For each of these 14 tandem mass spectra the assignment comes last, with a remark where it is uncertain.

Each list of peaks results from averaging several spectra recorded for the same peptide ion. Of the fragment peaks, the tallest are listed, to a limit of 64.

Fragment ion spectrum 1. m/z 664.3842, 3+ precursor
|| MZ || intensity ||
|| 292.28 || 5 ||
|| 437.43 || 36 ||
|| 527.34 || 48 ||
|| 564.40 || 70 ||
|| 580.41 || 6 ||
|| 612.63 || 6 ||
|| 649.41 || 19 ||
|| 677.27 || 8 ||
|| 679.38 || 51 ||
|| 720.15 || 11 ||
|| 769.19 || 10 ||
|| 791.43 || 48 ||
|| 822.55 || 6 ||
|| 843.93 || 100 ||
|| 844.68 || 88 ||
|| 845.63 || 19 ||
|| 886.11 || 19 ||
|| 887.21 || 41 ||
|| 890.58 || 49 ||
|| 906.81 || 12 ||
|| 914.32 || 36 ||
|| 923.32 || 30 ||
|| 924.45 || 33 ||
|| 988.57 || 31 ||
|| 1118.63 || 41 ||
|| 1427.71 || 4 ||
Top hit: [iTRAQ8plex]-GSSAALVLDGHDLK[iTRAQ8plex]
Confidence: 90%
PTMs: an iTRAQ 8-plex tag on the N-terminus and an iTRAQ 8-plex tag on K14
Protein match: Puromycin-sensitive aminopeptidase (MPA1, Q8H0S9)
Ions assigned: 564.40: y2; 679.38: y3; 437.43: y5++; 988.57: y6; 791.43: b6; 890.58: b7; 1118.63: b9; 1427.71: b12; 720.15: y11-NH3++

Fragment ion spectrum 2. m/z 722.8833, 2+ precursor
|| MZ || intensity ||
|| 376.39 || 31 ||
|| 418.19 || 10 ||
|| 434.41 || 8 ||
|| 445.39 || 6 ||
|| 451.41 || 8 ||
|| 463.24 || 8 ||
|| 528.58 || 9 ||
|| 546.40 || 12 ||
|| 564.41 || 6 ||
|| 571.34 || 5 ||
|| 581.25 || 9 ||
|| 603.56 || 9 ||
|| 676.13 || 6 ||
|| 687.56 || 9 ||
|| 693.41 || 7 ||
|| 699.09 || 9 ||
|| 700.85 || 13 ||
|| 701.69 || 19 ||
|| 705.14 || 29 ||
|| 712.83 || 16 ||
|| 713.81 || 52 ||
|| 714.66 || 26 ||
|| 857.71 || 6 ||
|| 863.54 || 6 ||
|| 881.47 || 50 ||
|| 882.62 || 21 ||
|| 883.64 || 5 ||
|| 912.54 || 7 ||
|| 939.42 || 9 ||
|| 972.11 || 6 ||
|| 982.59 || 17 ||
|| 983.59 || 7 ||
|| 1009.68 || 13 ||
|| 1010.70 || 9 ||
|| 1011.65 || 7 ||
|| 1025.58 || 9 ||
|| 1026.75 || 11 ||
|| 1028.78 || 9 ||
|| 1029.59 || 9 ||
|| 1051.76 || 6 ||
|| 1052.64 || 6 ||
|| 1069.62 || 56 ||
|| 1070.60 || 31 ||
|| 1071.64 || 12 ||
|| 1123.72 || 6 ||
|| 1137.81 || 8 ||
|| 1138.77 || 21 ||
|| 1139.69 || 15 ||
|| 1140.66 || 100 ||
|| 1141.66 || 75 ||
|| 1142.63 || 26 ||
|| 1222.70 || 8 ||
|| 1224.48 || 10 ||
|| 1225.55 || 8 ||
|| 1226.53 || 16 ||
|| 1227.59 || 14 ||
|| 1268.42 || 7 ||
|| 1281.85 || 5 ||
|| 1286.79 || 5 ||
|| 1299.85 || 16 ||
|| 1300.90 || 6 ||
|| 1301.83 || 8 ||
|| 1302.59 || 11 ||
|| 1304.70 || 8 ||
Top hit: [iTRAQ8plex]-ASTPMFLMSR
Confidence: 98%
PTMs: an iTRAQ 8-plex tag on the N-terminus
Ions assigned: 881.47: y7; 982.59: y8; 1069.62: y9; 376.39: b1; 463.24: b2; 564.41: b3; 939.42: b6; 863.54: y7-H2O; 1051.76: y9-H2O; 445.39: b2-H2O; 546.40: b3-H2O; 713.81: prec-H2O++; 882.62: y7 isotope; 983.59: y8 isotope; 1070.60: y9 isotope

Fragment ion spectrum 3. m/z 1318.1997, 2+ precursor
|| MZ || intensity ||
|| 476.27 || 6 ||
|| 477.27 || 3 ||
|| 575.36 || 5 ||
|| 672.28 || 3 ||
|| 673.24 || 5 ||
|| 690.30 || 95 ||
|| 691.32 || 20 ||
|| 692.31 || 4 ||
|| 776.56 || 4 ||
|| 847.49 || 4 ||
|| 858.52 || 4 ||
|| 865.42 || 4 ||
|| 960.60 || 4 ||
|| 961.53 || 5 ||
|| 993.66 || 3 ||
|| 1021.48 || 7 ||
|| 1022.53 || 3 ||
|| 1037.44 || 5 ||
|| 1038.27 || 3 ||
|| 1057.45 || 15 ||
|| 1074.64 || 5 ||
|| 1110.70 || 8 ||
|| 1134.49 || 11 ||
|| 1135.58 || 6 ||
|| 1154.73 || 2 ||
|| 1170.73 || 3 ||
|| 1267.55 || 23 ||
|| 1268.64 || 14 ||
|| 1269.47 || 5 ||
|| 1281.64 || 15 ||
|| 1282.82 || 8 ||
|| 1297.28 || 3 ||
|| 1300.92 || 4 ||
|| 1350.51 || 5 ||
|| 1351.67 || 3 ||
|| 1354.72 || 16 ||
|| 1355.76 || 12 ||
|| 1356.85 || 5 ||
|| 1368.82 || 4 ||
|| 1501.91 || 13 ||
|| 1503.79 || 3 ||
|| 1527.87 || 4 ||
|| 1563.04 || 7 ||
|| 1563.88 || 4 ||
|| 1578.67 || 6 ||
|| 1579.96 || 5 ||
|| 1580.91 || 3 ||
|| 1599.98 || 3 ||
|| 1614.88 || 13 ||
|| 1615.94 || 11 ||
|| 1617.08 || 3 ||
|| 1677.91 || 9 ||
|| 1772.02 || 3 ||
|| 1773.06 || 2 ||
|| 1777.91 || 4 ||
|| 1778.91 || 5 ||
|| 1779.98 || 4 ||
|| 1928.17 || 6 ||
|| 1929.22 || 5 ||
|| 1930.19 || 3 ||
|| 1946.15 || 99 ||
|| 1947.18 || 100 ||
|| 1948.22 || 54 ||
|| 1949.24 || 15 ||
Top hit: [iTRAQ8plex]-GNVDPAYLFSPLPALTEEIER
Confidence: 99%
PTMs: an iTRAQ 8-plex tag on the N-terminus
Protein match: Uroporphyrinogen decarboxylase 1, chloroplastic (HEME1, Q93ZB6)
Ions assigned: 776.56: y6; 960.60: y8; 1057.45: y9; 1170.73: y10; 1267.55: y11; 1354.72: y12; 1501.91: y13; 1614.88: y14; 1777.91: y15; 1946.15: y17; 476.27: b2; 575.36: b3; 690.30: b4; 858.52: b6; 1021.48: b7; 1134.49: b8; 1281.64: b9; 1368.82: b10; 1578.67: b12; 672.28: b4-H2O; 673.24: b4-NH3; 993.66: a7; 477.27: b2 isotope; 691.32: b4 isotope; 1022.53: b7 isotope; 1135.58: b8 isotope; 1268.64: y11 isotope; 1282.82: b9 isotope; 1355.76: y12 isotope; 1615.94: y14 isotope; 1778.91: y15 isotope; 1947.18: y17 isotope

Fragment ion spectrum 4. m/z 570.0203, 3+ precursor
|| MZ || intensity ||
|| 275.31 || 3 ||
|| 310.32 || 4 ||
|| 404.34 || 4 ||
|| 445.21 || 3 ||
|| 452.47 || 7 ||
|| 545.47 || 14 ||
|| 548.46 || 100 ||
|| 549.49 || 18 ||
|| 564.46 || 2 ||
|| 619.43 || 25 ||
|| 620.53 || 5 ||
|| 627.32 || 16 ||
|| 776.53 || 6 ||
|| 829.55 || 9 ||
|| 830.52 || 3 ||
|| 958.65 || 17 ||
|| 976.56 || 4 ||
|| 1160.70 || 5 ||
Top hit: [iTRAQ8plex]-VSAVDLSLAPK[iTRAQ8plex]
Confidence: 99%
PTMs: an iTRAQ 8-plex tag on the N-terminus and an iTRAQ 8-plex tag on K11
Protein match: Glutathione S-transferase DHAR1, mitochondrial (DHAR1, Q9FWR4)
Ions assigned: 548.46: y2; 619.43: y3; 310.32: y3++; 404.34: b1; 776.53: b5; 445.21: b6++; 976.56: b7; 545.47: b8++; 1160.70: b9; 958.65: b7-H2O; 549.49: y2 isotope

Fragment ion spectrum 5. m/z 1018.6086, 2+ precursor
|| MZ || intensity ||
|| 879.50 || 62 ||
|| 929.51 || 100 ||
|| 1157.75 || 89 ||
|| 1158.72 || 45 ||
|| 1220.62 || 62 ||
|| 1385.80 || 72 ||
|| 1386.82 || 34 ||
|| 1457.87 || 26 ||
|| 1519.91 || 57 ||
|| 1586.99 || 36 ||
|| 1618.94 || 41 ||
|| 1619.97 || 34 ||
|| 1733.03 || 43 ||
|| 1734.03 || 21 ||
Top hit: [iTRAQ8plex]-LVAEVLLDEVAEK[iTRAQ8plex]
Confidence: 99%
PTMs: an iTRAQ 8-plex tag on the N-terminus and an iTRAQ 8-plex tag on K13
Protein match: Protein DJ-1 homolog A (DJ1A, Q9FPF0)
Ions assigned: 879.50: y5; 1220.62: y8; 1519.91: y11; 1618.94: y12; 929.51: b6; 1157.75: b8; 1385.80: b10; 1158.72: b8 isotope; 1386.82: b10 isotope; 1619.97: y12 isotope

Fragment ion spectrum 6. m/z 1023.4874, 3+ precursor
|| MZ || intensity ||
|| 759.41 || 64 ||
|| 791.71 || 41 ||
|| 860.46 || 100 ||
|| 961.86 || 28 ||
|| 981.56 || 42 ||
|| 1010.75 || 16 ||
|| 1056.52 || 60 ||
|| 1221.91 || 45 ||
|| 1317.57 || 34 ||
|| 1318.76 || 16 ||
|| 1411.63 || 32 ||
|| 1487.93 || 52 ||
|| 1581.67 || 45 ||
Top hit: [iTRAQ8plex]-VAC[Carbamidomethyl]C[Carbamidomethyl]GQGPYNGIGLC[Carbamidomethyl]TPVSNLC[Carbamidomethyl]PNR
Confidence: 60%
Ions assigned: 860.46: y7; 1056.52: y9; 1317.57: y11; 1411.63: b10; 1581.67: b12; 791.71: b12++; 1318.76: y11 isotope

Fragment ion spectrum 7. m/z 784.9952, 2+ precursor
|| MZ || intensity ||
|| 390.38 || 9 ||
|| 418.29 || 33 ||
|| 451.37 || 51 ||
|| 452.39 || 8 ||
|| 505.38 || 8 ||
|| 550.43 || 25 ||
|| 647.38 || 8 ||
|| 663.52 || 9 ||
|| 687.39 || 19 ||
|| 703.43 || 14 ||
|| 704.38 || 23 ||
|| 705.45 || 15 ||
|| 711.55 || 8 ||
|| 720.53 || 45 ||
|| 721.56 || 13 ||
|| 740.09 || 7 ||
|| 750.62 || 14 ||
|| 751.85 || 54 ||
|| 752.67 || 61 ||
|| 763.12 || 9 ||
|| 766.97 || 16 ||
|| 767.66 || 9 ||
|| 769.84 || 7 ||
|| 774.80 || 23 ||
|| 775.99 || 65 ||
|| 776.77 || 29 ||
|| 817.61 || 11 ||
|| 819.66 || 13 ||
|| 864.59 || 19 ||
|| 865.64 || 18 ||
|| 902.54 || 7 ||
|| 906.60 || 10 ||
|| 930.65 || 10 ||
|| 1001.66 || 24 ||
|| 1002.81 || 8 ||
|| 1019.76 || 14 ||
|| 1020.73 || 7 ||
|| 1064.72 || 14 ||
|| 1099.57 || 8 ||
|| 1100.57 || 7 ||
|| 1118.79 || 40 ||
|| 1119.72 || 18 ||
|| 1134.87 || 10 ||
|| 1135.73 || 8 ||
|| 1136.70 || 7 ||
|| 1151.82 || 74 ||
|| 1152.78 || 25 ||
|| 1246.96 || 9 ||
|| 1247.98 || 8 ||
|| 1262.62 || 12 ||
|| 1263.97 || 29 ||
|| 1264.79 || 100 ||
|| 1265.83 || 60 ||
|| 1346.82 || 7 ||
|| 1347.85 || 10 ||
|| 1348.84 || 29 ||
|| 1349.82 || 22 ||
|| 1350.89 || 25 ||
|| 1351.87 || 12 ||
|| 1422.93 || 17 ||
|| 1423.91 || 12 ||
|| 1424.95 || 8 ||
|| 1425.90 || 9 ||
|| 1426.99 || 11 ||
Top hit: [iTRAQ8plex]-ISSINSIVK[iTRAQ8plex]
Confidence: 99%
PTMs: an iTRAQ 8-plex tag on the N-terminus and an iTRAQ 8-plex tag on K9
Protein match: Chaperonin CPN60, mitochondrial (CPN60, P29197)
Ions assigned: 451.37: y1; 550.43: y2; 663.52: y3; 750.62: y4; 864.59: y5; 1064.72: y7; 1151.82: y8; 418.29: b1; 505.38: b2; 819.66: b5; 906.60: b6; 1019.76: b7; 1118.79: b8; 687.39: b4-H2O; 1001.66: b7-H2O; 390.38: a1; 775.99: prec-H2O++; 452.39: y1 isotope; 1002.81: b7-H2O isotope; 1020.73: b7 isotope; 1119.72: b8 isotope; 1152.78: y8 isotope

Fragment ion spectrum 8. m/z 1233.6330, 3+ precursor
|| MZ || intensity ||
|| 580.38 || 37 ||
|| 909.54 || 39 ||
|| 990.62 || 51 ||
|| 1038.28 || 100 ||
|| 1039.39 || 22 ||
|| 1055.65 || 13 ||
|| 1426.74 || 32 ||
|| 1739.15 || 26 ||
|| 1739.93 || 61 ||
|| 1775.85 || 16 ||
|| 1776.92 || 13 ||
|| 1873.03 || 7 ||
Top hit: [iTRAQ8plex]-AESVVEAEPETTDIEAVVVSDVSEVTEEK[iTRAQ8plex]
Confidence: 60%
Ions assigned: 580.38: y2; 909.54: y5; 1426.74: y10; 990.62: b7; 1775.85: b14; 1038.28: b17++; 1776.92: b14 isotope

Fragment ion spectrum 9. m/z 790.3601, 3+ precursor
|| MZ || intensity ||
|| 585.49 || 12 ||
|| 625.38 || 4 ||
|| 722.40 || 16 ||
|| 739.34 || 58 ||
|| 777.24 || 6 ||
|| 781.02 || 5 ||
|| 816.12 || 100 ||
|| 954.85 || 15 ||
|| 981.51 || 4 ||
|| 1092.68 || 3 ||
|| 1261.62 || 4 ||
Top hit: [iTRAQ8plex]-EFVQEC[Carbamidomethyl]YEVAADYDGNR
Confidence: 60%
Ions assigned: 739.34: y6; 816.12: b11++; 954.85: b13++; 722.40: y6-NH3

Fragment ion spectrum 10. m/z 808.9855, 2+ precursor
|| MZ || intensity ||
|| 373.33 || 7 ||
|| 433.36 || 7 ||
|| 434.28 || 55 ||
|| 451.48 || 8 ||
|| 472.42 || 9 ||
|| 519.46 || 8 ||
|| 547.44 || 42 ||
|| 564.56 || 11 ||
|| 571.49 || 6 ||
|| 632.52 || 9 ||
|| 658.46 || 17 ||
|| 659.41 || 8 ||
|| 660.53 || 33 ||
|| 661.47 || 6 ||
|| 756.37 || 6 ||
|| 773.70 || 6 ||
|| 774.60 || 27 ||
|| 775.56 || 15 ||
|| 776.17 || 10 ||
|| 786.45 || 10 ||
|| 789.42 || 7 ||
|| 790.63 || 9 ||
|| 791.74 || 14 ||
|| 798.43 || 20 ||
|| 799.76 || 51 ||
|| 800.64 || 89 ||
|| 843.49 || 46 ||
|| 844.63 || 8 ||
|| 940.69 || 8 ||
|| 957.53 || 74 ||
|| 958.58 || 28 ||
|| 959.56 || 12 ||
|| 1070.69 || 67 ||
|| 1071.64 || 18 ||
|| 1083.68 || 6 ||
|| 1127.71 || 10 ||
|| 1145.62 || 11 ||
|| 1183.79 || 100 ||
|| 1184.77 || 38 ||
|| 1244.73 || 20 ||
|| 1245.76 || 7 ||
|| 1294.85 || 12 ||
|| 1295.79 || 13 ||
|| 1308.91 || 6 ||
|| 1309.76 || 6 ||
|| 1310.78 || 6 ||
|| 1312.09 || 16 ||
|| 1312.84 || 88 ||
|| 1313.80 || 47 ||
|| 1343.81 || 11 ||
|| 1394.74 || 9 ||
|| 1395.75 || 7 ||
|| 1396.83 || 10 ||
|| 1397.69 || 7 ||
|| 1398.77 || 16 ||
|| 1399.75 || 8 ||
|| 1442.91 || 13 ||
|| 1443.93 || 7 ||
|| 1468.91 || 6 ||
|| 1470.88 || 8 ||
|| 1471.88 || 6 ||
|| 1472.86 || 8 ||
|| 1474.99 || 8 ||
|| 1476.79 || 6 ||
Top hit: [iTRAQ8plex]-ELLNGQSVVVVR
Confidence: 99%
PTMs: an iTRAQ 8-plex tag on the N-terminus
Protein match: Large ribosomal subunit protein uL13y (RPL13AB, Q9LRX8)
Ions assigned: 373.33: y3; 472.42: y4; 571.49: y5; 658.46: y6; 786.45: y7; 843.49: y8; 957.53: y9; 1070.69: y10; 1183.79: y11; 434.28: b1; 547.44: b2; 660.53: b3; 774.60: b4; 1145.62: b8; 1244.73: b9; 1343.81: b10; 1442.91: b11; 756.37: b4-H2O; 1127.71: b8-H2O; 519.46: a2; 632.52: a3; 799.76: prec-H2O++; 659.41: y6 isotope; 661.47: b3 isotope; 775.56: b4 isotope; 844.63: y8 isotope; 958.58: y9 isotope; 1071.64: y10 isotope; 1184.77: y11 isotope; 1245.76: b9 isotope; 1443.93: b11 isotope

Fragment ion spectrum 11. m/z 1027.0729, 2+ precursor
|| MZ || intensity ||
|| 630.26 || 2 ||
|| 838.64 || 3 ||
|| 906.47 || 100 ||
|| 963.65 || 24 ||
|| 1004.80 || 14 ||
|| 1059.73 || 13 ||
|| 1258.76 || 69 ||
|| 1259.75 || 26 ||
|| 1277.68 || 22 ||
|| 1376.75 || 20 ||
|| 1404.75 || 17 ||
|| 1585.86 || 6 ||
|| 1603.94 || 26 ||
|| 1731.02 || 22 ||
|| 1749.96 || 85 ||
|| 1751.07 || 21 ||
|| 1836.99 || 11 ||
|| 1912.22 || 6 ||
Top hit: [iTRAQ8plex]-ATATEQSPGEVVQK[iTRAQ8plex]
Confidence: 60%
Ions assigned: 963.65: y6; 1404.75: y10; 1585.86: b13-NH3; 906.47: y5 or b6; 1258.76: b10-H2O or y9-NH3

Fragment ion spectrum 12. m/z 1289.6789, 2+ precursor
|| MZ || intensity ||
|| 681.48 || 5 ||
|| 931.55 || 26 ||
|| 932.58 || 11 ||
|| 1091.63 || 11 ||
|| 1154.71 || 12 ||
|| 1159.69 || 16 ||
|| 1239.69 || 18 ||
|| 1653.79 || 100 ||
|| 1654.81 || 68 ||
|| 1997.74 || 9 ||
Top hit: [iTRAQ8plex]-GVDEIIC[Carbamidomethyl]FSVNDPFVMK[iTRAQ8plex]
Confidence: 90%
PTMs: an iTRAQ 8-plex tag on the N-terminus, carbamidomethylation on C7 and an iTRAQ 8-plex tag on K17
Protein match: Peroxiredoxin-2B (PRXIIB, Q9XEX2)
Ions assigned: 681.48: y3; 1154.71: y7; 931.55: b6; 1091.63: b7; 1653.79: b12; 932.58: b6 isotope; 1654.81: b12 isotope

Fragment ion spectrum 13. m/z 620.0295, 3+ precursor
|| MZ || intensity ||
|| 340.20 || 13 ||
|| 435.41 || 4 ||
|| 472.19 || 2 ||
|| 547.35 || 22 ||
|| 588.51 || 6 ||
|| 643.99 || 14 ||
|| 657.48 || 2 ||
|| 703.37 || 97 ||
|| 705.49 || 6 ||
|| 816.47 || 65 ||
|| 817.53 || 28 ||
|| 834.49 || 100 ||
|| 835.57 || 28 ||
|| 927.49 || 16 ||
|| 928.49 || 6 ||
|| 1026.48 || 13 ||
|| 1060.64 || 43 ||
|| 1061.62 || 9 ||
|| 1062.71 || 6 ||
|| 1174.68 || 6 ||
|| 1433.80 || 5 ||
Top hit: [iTRAQ8plex]-ELSSLPELLFHLR
Confidence: 90%
PTMs: an iTRAQ 8-plex tag on the N-terminus
Protein match: Protein transport protein SEC23 A (SEC23A, Q84WV4)
Ions assigned: 927.49: y7; 547.35: b2; 834.49: b5; 1060.64: b7; 643.99: b9++; 1433.80: b10; 703.37: b4-H2O; 816.47: b5-H2O; 817.53: b5-H2O isotope; 835.57: b5 isotope; 928.49: y7 isotope; 1061.62: b7 isotope

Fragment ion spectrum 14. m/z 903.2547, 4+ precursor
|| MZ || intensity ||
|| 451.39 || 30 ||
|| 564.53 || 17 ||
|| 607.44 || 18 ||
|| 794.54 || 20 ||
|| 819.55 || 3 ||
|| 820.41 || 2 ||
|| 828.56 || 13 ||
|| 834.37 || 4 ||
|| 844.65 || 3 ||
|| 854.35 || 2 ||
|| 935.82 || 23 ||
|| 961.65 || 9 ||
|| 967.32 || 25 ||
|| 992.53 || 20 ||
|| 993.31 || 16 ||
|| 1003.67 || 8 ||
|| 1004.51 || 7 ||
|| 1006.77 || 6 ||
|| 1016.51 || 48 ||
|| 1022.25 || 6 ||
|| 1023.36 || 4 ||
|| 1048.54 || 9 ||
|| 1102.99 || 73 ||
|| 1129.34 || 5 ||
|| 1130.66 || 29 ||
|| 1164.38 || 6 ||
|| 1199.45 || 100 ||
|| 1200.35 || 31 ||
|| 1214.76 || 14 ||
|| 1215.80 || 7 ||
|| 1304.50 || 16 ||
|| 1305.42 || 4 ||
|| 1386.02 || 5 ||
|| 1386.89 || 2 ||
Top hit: [iTRAQ8plex]-AEFPIFDK[iTRAQ8plex]VDVNGPSTAPIYEFLK[iTRAQ8plex]
Confidence: 90%
PTMs: an iTRAQ 8-plex tag on the N-terminus, an iTRAQ 8-plex tag on K8 and an iTRAQ 8-plex tag on K24
Protein match: Phospholipid hydroperoxide glutathione peroxidase 1, chloroplastic (GPX1, P52032)
Ions assigned: 451.39: y1; 564.53: y2; 1003.67: y5; 607.44: y7++; 828.56: b9++; 935.82: b11++; 992.53: b12++; 1199.45: b17++; 1304.50: b19++; 844.65: b5-H2O; 1004.51: y5 isotope

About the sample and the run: Organism: Arabidopsis thaliana. MS2 fragmentation method: CID. MS2 resolution: low (0.5 m/z tolerance).